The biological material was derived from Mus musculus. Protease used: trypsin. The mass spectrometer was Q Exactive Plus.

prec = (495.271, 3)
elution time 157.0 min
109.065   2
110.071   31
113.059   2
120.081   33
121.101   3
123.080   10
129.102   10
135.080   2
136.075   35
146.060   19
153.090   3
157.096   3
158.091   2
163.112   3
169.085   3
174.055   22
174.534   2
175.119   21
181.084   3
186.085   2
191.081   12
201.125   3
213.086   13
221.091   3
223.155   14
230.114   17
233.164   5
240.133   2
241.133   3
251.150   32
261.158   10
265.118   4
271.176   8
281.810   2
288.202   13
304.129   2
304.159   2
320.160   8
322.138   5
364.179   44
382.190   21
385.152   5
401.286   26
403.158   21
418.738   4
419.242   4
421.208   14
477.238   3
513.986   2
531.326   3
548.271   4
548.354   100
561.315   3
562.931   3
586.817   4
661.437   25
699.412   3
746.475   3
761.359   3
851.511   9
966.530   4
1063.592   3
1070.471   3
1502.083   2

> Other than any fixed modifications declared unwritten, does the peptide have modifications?
Yes. Reportable: oxidation to kynurenine on W7.

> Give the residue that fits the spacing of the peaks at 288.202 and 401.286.
A residue mass of 113.084, that of leucine or isoleucine (L/I), matches the observed gap of 113.084.

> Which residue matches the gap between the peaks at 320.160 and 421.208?
A gap of 101.048 fits threonine (T), residue mass 101.048.

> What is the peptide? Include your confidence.
VGYTPDW(+3.99)IFLLR - highly likely

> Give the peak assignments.
120.081 imm. F, 129.102 a_2, 136.075 imm. Y, 157.096 b_2, 158.091 y_1-NH3, 175.119 y_1, 213.086 internal PD, 221.091 internal GY, 233.164 internal IF-CO, 261.158 internal IF, 265.118 internal YT, 271.176 y_2-NH3, 288.202 y_2, 304.129 internal GYT-H2O, 320.160 b_3, 322.138 internal GYT, 401.286 y_3, 403.158 internal PDW(+3.99), 421.208 b_4, 531.326 y_4-NH3, 548.354 y_4, 661.437 y_5, 851.511 y_6, 966.530 y_7, 1063.592 y_8